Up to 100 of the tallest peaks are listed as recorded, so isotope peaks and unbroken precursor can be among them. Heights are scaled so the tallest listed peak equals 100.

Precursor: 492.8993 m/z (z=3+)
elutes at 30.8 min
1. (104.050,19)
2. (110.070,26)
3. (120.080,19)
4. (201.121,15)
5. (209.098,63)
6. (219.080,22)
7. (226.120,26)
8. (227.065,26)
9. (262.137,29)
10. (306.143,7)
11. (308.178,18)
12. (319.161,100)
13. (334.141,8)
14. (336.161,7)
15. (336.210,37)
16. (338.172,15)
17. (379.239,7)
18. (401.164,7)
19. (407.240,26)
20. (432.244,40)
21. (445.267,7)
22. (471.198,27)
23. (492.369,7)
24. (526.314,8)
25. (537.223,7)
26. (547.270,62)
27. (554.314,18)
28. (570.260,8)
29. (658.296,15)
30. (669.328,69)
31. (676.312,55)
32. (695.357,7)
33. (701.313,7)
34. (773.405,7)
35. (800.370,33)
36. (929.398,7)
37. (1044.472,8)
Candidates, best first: {"VVHAFDMEDLGDK isolated at M+1": 0.90}
Molecular formula: C64H98N16O22S
Monoisotopic mass: 1474.6762 Da
Share of listed intensity explained: 66%
Cleavages seen: 8 of 12
Stretches of unproven order: V1-A4, D12-K13
Peak labels:
- y(3), 319.161
- b(6), 669.328
- y(5), 547.270
- y(6), 676.312
- y(4), 432.244
- b(7), 800.370
- y(2), 262.137
- int HAFD, 471.198
- b(4), 407.240
- H immonium, 110.070
- M immonium, 104.050
- F immonium, 120.080
- b(5), 554.314
- y(6)-H2O, 658.296
- a(5), 526.314
- int AFD, 334.141
- b(10)-H2O++, 570.260
- int DLGD, 401.164
- b(8), 929.398

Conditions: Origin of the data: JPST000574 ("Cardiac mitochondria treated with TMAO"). Organism of origin: Mus musculus. The study asks whether trimethylamine N-oxide (TMAO), elevated when brown adipose tissue fails in heart failure, impairs cardiac mitochondria. Cardiac mitochondrial fractions from wild-type mice infused with TMAO or PBS were separated by SDS-PAGE; each lane was cut into 7 gel sections and each section digested and injected in duplicate. Experimental condition: run type: fraction series; material: cardiac mitochondria; extract: SDS-PAGE in-gel tryptic digest. Cleavage enzyme: trypsin. MS instrument: TripleTOF 5600.